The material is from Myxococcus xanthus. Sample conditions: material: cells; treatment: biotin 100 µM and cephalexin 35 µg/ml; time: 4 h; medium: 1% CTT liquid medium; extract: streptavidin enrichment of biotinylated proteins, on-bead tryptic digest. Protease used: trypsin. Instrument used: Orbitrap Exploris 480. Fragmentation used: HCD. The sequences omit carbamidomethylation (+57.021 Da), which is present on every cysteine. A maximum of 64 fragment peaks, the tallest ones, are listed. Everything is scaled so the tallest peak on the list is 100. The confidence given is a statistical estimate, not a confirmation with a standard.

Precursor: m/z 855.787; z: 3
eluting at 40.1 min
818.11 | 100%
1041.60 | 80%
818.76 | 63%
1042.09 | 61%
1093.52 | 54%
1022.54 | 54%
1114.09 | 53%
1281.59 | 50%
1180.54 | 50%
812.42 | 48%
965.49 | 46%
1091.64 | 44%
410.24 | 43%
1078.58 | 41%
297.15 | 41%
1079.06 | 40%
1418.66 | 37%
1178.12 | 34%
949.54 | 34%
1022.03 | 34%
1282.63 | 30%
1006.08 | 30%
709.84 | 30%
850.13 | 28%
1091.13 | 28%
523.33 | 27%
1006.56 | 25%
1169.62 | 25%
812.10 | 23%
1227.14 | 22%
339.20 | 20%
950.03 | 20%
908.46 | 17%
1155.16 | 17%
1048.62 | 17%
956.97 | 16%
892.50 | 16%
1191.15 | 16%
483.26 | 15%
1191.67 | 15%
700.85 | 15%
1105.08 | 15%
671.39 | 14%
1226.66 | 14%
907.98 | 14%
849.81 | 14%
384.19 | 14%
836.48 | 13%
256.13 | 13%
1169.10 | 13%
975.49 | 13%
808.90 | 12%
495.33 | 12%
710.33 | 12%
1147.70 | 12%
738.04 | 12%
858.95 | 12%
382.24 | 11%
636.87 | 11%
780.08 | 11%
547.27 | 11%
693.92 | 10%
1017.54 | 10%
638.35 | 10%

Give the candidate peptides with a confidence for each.
1) IPQALLDVVVVHTSPGCYAALWR, fairly high, 90%

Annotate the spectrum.
internal PQA 297.15
b3 339.20
a4 382.24
b4 410.24
a5 495.33
b5 523.33
y9^2 547.27
internal PQALLD 638.35
y12^2 709.84
y14^2 808.90
prec-17^3 850.13
y16^2 907.98
y17-17^2 956.97
y17^2 965.49
y18^2 1022.03
b10 1048.62
y19^2 1078.58
y9 1093.52
y20-18^2 1105.08
y20^2 1114.09
b11 1147.70
y21-18^2 1169.10
y21-17^2 1169.62
y21^2 1178.12
y10 1180.54
y22^2 1226.66
y11 1281.59
y12 1418.66

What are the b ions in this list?
b3, b4, b5, b10 and b11.

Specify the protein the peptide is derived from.
Rieske 2Fe-2S domain-containing protein (HNV28_18285, A0A7Y4MT66), residues 85 to 107.